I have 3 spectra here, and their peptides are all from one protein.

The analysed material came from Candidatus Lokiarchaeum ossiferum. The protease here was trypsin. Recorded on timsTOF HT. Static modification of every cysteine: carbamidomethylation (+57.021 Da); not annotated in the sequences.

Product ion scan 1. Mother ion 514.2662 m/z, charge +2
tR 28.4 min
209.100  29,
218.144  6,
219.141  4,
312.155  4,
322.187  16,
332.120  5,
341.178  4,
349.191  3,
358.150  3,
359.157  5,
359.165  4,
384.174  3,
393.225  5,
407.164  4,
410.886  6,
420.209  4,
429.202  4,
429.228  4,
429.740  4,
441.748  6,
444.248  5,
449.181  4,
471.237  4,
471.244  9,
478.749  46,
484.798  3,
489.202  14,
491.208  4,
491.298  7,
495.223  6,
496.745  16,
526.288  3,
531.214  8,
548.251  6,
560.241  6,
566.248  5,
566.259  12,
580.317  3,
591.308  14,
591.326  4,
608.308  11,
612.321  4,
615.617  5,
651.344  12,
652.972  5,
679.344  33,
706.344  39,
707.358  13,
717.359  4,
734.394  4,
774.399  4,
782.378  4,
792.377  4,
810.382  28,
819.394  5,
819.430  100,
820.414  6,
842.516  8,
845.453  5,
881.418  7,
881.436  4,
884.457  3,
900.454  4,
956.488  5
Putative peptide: AHLDELMAK
Chance of being right: 99%
Other contenders: none
Fragment ions:
209.10  b2+
322.19  b3+
349.19  y3+
471.24  int LDEL
478.75  y8++
489.20  int DELM
495.22  int HLDE
548.25  b5-H2O+
566.26  b5+
591.33  y5+
651.34  a6+
679.34  b6+
706.34  y6+
792.38  b7-H2O+
810.38  b7+
819.43  y7+
881.42  b8+
956.49  y8+

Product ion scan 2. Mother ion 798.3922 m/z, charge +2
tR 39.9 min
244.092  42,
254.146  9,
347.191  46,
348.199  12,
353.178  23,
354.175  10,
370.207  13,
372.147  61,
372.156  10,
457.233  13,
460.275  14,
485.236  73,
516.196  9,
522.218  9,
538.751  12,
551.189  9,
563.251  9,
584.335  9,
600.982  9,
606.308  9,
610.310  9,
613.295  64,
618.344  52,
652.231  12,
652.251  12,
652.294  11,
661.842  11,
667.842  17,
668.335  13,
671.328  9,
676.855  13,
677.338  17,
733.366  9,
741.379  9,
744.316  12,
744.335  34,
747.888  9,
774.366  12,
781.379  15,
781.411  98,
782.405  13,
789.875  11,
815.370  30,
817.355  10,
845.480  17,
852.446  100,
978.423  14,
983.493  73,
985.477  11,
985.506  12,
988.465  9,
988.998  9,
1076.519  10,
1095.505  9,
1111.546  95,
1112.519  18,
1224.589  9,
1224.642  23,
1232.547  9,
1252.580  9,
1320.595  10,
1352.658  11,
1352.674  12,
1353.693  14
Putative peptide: DQQLQMAYGTIAEK
Chance of being right: 99%
Other contenders: none
Fragment ions:
244.09  b2+
347.19  y3+
370.21  int QQL
372.15  b3+
460.28  y4+
485.24  b4+
613.30  b5+
618.34  y6+
667.84  y12-H2O++
668.34  y12-NH3++
676.86  y12++
744.34  b6+
781.41  y7+
789.88  p-NH3++
815.37  b7+
852.45  y8+
978.42  b8+
983.49  y9+
1111.55  y10+
1224.64  y11+
1232.55  b11-NH3+
1352.67  y12+

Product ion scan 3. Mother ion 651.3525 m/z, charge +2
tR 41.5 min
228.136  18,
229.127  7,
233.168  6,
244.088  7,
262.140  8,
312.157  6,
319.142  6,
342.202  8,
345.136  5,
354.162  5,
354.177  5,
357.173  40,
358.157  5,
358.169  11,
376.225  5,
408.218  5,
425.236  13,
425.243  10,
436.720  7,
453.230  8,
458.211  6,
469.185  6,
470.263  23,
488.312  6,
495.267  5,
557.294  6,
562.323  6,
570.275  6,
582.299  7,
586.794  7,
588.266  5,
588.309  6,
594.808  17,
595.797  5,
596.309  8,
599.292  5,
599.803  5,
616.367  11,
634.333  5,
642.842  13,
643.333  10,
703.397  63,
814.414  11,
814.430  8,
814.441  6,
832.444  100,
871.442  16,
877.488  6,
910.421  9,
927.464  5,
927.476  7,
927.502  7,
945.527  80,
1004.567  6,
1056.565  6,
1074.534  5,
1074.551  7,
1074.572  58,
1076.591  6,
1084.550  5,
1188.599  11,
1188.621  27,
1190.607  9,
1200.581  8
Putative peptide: INELESQLLDK
Chance of being right: 99%
Other contenders: none
Fragment ions:
228.14  b2+
262.14  y2+
342.20  int LLD
357.17  b3+
408.22  y7-NH3++
453.23  b4-NH3+
470.26  b4+
488.31  y4+
594.81  y10++
616.37  y5+
642.84  p-NH3++
703.40  y6+
814.43  y7-H2O+
832.44  y7+
927.48  b8+
927.50  y8-H2O+
945.53  y8+
1056.57  y9-H2O+
1074.57  y9+
1188.62  y10+

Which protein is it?
Chromosome partition protein Smc (NEF87_000731, A0ABY6HPH9).

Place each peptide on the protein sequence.
DQQLQMAYGTIAEK (83-96), INELESQLLDK (303-313), AHLDELMAK (336-344).

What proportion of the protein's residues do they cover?
34/452 residues (8%).